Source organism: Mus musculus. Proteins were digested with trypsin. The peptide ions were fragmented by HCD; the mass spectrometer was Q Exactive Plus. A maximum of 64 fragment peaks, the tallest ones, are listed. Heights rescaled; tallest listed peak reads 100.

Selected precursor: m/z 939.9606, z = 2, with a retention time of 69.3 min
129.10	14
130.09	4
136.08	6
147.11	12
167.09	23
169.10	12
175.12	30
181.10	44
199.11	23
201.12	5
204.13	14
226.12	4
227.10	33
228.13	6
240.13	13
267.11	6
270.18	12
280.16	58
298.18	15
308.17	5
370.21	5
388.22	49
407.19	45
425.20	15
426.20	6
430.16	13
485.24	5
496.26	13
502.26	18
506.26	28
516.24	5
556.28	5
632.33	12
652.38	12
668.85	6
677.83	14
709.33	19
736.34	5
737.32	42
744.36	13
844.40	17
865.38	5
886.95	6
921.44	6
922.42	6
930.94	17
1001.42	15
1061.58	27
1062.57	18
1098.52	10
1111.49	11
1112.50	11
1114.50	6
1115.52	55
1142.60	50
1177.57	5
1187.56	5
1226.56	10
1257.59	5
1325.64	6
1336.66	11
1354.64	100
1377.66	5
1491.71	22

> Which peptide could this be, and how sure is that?
DGQELH(+57.02)PLETTVNPSGK
Estimated confidence: 0.90

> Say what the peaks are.
* 129.10 = y1-H2O
* 130.09 = y1-NH3
* 147.11 = y1
* 204.13 = y2
* 370.21 = y4-H2O
* 388.22 = y4
* 430.16 = b4
* 485.24 = y5-NH3
* 502.26 = y5
* 668.85 = y12^2
* 709.33 = a6
* 737.32 = b6
* 1142.60 = y11
* 1177.57 = b10
* 1336.66 = y12
* 1377.66 = b12
* 1491.71 = b13